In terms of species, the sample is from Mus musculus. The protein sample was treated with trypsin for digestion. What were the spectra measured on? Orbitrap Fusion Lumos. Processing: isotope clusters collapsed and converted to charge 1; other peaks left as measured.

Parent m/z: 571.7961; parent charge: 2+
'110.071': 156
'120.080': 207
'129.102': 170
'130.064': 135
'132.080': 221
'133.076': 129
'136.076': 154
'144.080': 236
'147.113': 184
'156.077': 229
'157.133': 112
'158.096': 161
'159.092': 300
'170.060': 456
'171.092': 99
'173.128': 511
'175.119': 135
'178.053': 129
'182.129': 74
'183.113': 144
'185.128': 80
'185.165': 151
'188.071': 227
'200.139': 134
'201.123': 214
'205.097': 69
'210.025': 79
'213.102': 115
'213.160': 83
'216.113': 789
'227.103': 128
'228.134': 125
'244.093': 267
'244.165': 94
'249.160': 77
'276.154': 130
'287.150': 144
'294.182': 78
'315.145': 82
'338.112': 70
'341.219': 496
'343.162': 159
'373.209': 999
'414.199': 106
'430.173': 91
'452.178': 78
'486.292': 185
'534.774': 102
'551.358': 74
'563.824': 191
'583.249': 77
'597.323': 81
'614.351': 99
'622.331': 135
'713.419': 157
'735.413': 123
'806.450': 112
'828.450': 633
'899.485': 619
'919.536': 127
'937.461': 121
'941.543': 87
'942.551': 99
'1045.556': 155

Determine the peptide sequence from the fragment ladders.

The 2+ precursor ion, m/z 571.7961, has neutral mass 1141.578 Da.

y series | from C-terminus | start H2O + H+ (19.018):
y1 147.113: +128.095 = K
y2 276.154: +129.041 = E
y3 373.209: +97.055 = P
y4 486.292: +113.083 = L/I
y5 614.351: +128.059 = Q
y6 713.419: +99.068 = V
y7 828.450: +115.031 = D
y8 899.485: +71.035 = A
From the last y ion up to MH+: 243.10 = W with the terminal +57.02

b-ion ladder, read starting at the N-terminus, from a single proton (1.007):
b2 315.145: +314.138 = a gap consistent with Q + W
b3 430.173: +115.028 = D

For the matched peptide, [Carbamidomethyl]-WADVQLPEK, the calculated mass is 1141.577 Da. The ladders do not distinguish L from I.

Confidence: 0.85
Fragment ions: y1 147.113, y2 276.154, y3 373.209, y4 486.292, y5 614.351, y6 713.419, y7 828.450, y8 899.485, b2 315.145, b3 430.173, y1-H2O 129.102, y5-NH3 597.323, a1 216.113, a2 287.150, internal-VQL 341.219, internal-DVQ 343.162, internal-ADVQ 414.199, imm W 159.092